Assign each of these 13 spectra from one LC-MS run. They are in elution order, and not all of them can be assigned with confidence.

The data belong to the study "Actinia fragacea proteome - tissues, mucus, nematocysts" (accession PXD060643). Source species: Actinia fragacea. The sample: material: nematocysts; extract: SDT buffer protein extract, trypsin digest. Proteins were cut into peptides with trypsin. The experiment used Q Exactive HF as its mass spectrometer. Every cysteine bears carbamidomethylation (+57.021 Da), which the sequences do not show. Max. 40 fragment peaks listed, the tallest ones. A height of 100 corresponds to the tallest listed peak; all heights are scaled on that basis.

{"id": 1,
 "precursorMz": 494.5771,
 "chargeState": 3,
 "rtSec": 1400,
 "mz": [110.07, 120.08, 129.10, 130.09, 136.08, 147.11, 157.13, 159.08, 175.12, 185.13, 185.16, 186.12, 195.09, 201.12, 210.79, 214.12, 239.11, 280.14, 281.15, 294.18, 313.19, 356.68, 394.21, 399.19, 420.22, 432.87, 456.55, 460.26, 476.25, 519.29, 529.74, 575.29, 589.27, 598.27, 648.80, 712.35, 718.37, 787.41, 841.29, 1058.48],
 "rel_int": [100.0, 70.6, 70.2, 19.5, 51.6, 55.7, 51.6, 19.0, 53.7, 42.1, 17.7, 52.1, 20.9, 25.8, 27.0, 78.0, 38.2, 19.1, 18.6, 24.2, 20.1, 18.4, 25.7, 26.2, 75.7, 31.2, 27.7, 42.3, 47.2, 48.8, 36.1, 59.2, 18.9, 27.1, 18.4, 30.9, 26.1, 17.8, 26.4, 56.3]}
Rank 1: LATHSCVHDWVR as its M+1 isotope
Probability: 0.99
Competing matches: none in contention
Modifications: only the fixed ones | Elemental formula: C64H97N21O18S
Fragment assignments:
ion	m/z
y1 +R	175.12
y3 +WV	460.26
y4 +D	575.29
y5 +H	712.35
y5^2	356.68
y8 +SCV	1058.48
y8^2	529.74
y9^2 +H	598.27
y9^3	399.19
y10^2 +T	648.80
y10^3	432.87
y11^3 +A	456.55
b2 +LA	185.13
y9-18^2	589.27
a2	157.13
imm(H)	110.07

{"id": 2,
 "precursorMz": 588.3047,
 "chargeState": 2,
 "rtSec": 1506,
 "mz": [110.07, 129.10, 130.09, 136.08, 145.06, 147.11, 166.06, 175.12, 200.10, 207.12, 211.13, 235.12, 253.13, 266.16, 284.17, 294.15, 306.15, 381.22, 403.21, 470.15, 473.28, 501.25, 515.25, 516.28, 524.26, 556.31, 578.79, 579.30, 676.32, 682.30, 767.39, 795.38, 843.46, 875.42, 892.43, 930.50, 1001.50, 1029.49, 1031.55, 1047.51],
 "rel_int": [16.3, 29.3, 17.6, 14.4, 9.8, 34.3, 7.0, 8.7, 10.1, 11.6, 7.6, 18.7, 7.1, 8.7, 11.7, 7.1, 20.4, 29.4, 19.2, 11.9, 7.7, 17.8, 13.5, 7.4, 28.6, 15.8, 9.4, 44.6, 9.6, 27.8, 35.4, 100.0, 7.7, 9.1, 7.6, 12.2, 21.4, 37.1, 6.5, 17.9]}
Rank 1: SGTSDIVLPHK, carrying a sodium ion in place of a proton (+21.982 Da) at an undetermined site
Probability: 0.90
Competing matches: none in contention
Fragment assignments:
ion	m/z
y1 +K	147.11
y2 +H	284.17
y3 +P	381.22
y7	843.46
y8 +S	930.50
y9 +T	1031.55
b2 +SG	145.06
b5 +TSD[Cation:Na]	470.15
b7 +IV	682.30
b8 +L	795.38
b9 +P	892.43
b10 +H	1029.49
b10^2	515.25
y1-18	129.10
y1-17	130.09
y2-18	266.16
a8	767.39
a10	1001.50
p-18^2	579.30
int. PH-28	207.12
int. PH	235.12
imm(H)	110.07

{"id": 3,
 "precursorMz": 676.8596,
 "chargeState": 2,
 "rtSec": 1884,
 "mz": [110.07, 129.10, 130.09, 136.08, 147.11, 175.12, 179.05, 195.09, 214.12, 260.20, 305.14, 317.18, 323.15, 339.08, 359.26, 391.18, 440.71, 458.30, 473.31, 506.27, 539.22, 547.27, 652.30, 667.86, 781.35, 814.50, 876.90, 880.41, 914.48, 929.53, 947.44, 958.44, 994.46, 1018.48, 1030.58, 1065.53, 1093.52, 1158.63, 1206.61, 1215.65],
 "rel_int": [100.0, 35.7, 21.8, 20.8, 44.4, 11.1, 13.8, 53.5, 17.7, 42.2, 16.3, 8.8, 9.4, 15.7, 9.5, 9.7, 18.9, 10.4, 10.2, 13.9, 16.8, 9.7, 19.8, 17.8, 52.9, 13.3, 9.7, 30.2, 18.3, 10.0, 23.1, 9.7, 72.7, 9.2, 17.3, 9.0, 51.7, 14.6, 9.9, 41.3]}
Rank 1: HGQTDVE[Methyl]VNVIK
Probability: 0.70
Competing matches: something else (0.30)
Fragment assignments:
ion	m/z
y1 +K	147.11
y2 +I	260.20
y3 +V	359.26
y4 +N	473.31
y7 +VE[Methyl]V	814.50
y8 +D	929.53
y9 +T	1030.58
y10 +Q	1158.63
y11 +G	1215.65
b2 +HG	195.09
b3 +Q	323.15
b5 +TD	539.22
b7 +VE[Methyl]	781.35
b7^2	391.18
b8 +V	880.41
b8^2	440.71
b9 +N	994.46
b10 +V	1093.52
b10^2	547.27
b11 +I	1206.61
y1-18	129.10
y1-17	130.09
b3-18	305.14
a10	1065.53
p-18^2	667.86
int. VN	214.12
imm(H)	110.07

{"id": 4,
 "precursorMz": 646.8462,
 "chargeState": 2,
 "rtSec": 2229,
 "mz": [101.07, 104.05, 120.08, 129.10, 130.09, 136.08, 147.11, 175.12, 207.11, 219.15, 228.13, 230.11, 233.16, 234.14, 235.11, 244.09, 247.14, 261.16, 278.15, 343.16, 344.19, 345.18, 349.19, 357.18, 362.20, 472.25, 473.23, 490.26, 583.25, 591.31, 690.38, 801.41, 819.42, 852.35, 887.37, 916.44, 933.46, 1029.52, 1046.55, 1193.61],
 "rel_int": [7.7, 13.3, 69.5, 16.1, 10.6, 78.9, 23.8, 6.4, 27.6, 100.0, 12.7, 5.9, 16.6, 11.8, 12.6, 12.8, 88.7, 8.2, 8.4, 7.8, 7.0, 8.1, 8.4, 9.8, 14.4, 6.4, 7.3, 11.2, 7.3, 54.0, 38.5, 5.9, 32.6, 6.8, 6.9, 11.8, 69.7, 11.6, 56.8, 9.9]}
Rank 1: unknown

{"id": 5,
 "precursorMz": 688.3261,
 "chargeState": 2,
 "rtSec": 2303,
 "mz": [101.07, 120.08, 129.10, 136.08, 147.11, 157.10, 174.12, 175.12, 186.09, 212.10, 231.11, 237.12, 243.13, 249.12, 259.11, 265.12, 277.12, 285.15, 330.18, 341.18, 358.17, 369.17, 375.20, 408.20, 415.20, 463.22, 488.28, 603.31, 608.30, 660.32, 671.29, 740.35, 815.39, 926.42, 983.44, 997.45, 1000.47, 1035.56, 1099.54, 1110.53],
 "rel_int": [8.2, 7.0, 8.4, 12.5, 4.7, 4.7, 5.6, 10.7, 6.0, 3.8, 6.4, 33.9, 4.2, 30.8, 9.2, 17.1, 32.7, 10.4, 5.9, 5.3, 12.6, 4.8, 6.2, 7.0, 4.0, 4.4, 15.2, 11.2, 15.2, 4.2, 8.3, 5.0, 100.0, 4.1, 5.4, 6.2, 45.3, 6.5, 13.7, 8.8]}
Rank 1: TYIEQMPNYSK as its M+2 isotope
Probability: 0.55
Competing matches: something else (0.45)
Fragment assignments:
ion	m/z
y1 +K	147.11
y5	608.30
b2 +TY	265.12
y1-18	129.10
a2	237.12
imm(Q)	101.07
imm(Y)	136.08

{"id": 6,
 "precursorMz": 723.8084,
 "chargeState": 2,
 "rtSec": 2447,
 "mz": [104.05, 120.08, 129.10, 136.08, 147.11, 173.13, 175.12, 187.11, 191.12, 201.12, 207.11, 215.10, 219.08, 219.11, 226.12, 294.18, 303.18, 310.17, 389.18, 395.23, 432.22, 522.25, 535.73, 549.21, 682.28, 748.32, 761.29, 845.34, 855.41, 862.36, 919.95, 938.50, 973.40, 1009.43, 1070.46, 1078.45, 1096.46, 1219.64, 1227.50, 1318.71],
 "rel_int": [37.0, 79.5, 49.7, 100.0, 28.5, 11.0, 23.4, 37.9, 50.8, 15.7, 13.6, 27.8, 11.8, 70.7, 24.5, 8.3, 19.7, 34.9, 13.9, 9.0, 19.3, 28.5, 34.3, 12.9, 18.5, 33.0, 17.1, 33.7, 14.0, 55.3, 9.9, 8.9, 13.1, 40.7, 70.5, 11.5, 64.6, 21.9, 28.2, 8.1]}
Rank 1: FAMSFNSNDEQR as its M+1 isotope
Probability: 0.99
Competing matches: none in contention
Modifications: none | Elemental formula: C60H88N18O22S
Fragment assignments:
ion	m/z
y1 +R	175.12
y2 +Q	303.18
y3 +E	432.22
y6 +SND	748.32
y7 +N	862.36
y8 +F	1009.43
y9 +S	1096.46
y10 +M	1227.50
b2 +FA	219.11
y9-18	1078.45
a2	191.12
int. MS	219.08
imm(M)	104.05
imm(F)	120.08

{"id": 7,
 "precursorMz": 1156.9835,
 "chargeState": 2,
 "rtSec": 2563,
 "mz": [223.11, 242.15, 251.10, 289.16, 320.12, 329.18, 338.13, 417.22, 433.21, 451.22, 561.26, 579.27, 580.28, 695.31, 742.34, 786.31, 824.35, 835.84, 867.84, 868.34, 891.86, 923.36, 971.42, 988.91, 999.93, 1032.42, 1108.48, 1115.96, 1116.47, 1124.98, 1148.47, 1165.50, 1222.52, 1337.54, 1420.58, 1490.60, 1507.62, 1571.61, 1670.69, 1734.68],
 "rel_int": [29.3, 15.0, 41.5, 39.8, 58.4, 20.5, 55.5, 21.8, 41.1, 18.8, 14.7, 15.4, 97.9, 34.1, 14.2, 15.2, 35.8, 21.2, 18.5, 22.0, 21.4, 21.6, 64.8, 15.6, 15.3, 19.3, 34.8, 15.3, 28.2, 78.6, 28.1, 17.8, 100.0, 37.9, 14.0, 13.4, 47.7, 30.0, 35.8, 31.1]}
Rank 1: TYTVQ[Deamidated]YSMDGGHFEDYQGGR as its M+1 isotope
Probability: 0.70
Competing matches: TYTVQYSMDGGHFEDYQGGR as its M+2 isotope (0.20)
The extra dalton could be deamidation or an isotope peak.
Fragment assignments (best match):
ion	m/z
y3 +GGR	289.16
y4 +Q	417.22
y5 +Y	580.28
y6 +D	695.31
y7 +E	824.35
y8 +F	971.42
y9 +H	1108.48
y10 +G	1165.50
y11 +G	1222.52
y12 +D	1337.54
y10-17	1148.47

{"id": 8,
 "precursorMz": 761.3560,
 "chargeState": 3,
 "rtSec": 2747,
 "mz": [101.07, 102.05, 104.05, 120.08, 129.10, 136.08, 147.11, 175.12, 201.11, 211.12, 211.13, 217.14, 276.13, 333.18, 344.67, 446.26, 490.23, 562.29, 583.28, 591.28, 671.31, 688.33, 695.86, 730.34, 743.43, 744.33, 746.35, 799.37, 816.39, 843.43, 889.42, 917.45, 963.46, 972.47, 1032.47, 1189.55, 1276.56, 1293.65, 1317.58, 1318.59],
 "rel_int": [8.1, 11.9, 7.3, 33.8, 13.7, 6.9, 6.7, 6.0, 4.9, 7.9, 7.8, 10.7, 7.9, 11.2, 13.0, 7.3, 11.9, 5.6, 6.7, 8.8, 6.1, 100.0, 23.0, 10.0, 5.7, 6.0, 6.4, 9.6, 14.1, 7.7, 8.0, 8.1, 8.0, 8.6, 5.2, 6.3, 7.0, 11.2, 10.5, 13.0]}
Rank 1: KPGDNAFLESEEFQPTGSNGR as its M+2 isotope
Probability: 0.99
Competing matches: none in contention
Modifications: none | Elemental formula: C97H146N28O36
Fragment assignments:
ion	m/z
y1 +R	175.12
y5	490.23
y6 +T	591.28
y7 +P	688.33
y7^2	344.67
y8 +Q	816.39
y9 +F	963.46
b6	583.28
b7 +F	730.34
b8 +L	843.43
b9 +E	972.47
b12 +SEE	1317.58
y7-17	671.31
y8-17	799.37
int. FQ	276.13
imm(Q)	101.07
imm(E)	102.05
imm(F)	120.08
b12 isotope	1318.59

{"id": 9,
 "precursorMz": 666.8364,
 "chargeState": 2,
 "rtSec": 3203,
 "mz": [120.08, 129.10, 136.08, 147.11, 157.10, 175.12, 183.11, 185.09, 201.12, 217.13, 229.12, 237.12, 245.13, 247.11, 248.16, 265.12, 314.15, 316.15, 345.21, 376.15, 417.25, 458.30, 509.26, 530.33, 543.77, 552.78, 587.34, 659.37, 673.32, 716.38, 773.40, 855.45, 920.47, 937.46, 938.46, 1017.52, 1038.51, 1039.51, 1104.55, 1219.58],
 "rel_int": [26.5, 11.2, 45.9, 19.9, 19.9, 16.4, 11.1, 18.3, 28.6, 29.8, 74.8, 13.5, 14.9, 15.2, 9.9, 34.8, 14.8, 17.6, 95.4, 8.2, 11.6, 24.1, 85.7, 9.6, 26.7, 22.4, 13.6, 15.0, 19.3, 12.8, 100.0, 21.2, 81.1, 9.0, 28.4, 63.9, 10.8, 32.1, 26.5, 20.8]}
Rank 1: unknown

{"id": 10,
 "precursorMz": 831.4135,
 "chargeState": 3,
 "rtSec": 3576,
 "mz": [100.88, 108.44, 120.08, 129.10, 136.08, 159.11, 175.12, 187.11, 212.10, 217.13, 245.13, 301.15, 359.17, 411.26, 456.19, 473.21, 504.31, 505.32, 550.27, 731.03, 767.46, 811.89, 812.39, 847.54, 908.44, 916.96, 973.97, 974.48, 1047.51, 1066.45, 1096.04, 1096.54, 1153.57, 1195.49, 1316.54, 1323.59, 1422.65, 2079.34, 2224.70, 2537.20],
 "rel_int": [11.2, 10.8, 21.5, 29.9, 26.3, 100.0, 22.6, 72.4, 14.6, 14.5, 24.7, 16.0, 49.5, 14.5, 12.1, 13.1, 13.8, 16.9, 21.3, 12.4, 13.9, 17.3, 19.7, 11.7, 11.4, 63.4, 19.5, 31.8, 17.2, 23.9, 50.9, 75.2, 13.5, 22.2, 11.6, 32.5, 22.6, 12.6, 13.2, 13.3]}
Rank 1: SVNPFNPITVVKEGNETDNFNR as its M+1 isotope
Probability: 0.99
Competing matches: none in contention
Modifications: none | Elemental formula: C108H167N31O37
Fragment assignments:
ion	m/z
y1 +R	175.12
y4 +NFN	550.27
y9	1066.45
y10 +E	1195.49
y11 +K	1323.59
y12 +V	1422.65
y14^2 +TV	811.89
y16^2 +PI	916.96
y17^2 +N	973.97
y18^2 +F	1047.51
y19^2 +P	1096.04
y19^3	731.03
b2 +SV	187.11
b3 +N	301.15
y16-17^2	908.44
a2	159.11
int. NP	212.10
int. PF-28	217.13
int. PF	245.13
int. NPF	359.17
int. PITV	411.26
int. NPFN	473.21
imm(F)	120.08
y14^2 isotope	812.39
y17^2 isotope	974.48
y19^2 isotope	1096.54

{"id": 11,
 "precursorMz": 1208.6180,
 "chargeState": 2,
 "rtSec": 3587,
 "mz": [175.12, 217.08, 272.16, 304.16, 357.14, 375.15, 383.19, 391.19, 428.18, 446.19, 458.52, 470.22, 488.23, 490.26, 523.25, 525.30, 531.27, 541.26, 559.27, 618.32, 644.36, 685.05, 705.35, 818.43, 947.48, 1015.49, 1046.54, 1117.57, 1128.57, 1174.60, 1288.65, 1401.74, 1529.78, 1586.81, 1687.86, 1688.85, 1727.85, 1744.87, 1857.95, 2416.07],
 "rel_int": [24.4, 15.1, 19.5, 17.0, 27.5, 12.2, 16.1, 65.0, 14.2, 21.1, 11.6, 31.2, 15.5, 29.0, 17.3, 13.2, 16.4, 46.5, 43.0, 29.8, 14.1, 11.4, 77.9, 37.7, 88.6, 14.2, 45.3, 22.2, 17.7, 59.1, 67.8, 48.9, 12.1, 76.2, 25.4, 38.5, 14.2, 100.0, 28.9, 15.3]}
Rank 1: IASESALGTGQLNGAVELSQVSQ[Deamidated]R
Probability: 0.99
Competing matches: none in contention
Modifications: deamidation on Q23 | Elemental formula: C100H170N30O39
Fragment assignments:
ion	m/z
y1 +R	175.12
y2 +Q[Deamidated]	304.16
y3 +S	391.19
y4 +V	490.26
y5 +Q	618.32
y6 +S	705.35
y7 +L	818.43
y8 +E	947.48
y9 +V	1046.54
y10 +A	1117.57
y11 +G	1174.60
y12 +N	1288.65
y13 +L	1401.74
y14 +Q	1529.78
y15 +G	1586.81
y16 +T	1687.86
y17 +G	1744.87
y18 +L	1857.95
b3 +IAS	272.16
b5 +ES	488.23
b6 +A	559.27
b11	1015.49
b12 +L	1128.57
y17-17	1727.85
b4-18	383.19
b5-18	470.22
b6-18	541.26
a6	531.27
int. SE	217.08
int. ASES	375.15
y16 isotope	1688.85

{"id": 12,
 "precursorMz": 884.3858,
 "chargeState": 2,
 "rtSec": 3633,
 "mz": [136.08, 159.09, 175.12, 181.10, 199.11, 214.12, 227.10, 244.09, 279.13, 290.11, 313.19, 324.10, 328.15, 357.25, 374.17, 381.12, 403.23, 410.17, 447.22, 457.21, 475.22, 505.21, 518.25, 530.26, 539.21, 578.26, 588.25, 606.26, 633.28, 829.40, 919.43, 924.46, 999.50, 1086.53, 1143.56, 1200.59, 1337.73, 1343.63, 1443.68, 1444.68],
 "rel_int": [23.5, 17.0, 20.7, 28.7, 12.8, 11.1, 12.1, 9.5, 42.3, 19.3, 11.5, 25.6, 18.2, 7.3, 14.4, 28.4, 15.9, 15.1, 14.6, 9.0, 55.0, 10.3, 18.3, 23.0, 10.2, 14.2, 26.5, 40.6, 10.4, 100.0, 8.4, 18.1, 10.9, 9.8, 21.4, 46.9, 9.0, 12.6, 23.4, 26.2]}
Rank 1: YCGWGGSGIPVDDLDR as its M+1 isotope
Probability: 0.90
Competing matches: none in contention
Modifications: only the fixed ones | Elemental formula: C76H111N21O26S
Fragment assignments:
ion	m/z
y1 +R	175.12
y3 +LD	403.23
y4 +D	518.25
y5 +D	633.28
y7 +PV	829.40
y9 +GI	999.50
y10 +S	1086.53
y11 +G	1143.56
y12 +G	1200.59
y14 +GW	1443.68
b2 +YC	324.10
b3 +G	381.12
imm(Y)	136.08
imm(W)	159.09
y14 isotope	1444.68

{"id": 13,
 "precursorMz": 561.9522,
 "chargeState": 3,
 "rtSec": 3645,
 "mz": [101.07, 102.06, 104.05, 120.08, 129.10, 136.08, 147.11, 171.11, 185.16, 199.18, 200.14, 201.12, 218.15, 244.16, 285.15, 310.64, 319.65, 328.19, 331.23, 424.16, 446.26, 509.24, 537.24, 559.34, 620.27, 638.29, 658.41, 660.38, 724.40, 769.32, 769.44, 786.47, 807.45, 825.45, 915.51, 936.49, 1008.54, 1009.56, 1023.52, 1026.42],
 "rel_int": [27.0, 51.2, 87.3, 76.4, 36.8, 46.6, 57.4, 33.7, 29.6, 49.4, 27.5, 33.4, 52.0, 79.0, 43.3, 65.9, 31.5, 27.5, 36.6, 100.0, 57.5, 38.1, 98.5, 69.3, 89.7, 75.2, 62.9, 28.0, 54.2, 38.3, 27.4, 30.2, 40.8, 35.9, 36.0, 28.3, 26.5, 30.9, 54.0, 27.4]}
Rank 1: HN[Deamidated]GNITMEQVIDIAK
Probability: 0.85
Competing matches: HNGN[Deamidated]ITMEQVIDIAK (0.10)
The site of the modification is ambiguous.
Modifications: deamidation on N2 | Elemental formula: C71H118N20O25S
Fragment assignments (best match):
ion	m/z
y1 +K	147.11
y2 +A	218.15
y3 +I	331.23
y4 +D	446.26
y5 +I	559.34
y6 +V	658.41
y7 +Q	786.47
y8 +E	915.51
b4	424.16
b5 +I	537.24
b6 +T	638.29
b6^2	319.65
b7 +M	769.32
b9 +EQ	1026.42
y1-18	129.10
y2-18	200.14
y2-17	201.12
y7-17	769.44
b6-18	620.27
b6-18^2	310.64
a5	509.24
int. GNI	285.15
int. VID	328.19
imm(Q)	101.07
imm(E)	102.06
imm(M)	104.05